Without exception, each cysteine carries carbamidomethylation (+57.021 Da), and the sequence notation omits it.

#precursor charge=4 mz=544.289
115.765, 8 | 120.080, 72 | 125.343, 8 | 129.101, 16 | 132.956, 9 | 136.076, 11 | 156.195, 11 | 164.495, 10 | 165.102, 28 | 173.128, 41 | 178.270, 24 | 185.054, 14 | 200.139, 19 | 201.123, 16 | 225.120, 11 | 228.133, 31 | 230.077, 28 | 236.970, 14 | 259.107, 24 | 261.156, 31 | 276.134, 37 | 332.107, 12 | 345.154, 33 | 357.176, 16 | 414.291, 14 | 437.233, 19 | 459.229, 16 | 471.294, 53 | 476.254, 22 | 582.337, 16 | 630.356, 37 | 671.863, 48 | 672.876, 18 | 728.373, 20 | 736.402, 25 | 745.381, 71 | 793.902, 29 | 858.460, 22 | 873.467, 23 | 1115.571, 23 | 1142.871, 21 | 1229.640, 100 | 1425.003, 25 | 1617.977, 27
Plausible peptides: {"FQSLLNELNLEHHQPLNK": "90%"}
Mods: none; Backbone bonds with an ion: 8 of 17; Observed mass: 2173.127 Da; Residues the ladder does not order: F1-Q2, S3-L4, L5-E7, N9-E11, H13-Q14, P15-L16, N17-K18
Peak identities:
mz,ion
120.080,Imm-F
129.101,y1-H2O
173.128,internal SL-CO
200.139,internal LN-CO
201.123,internal SL
228.133,internal LN
259.107,b2-NH3
261.156,y2
276.134,b2
345.154,b3-H2O
357.176,internal LNE
437.233,y7++
459.229,b4-NH3
471.294,y4
476.254,b4
671.863,y11++
736.402,y6
873.467,y7
1229.640,y10

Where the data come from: The sample comes from Staphylococcus aureus. Proteins were proteolysed with trypsin. Recorded on Orbitrap Fusion Lumos.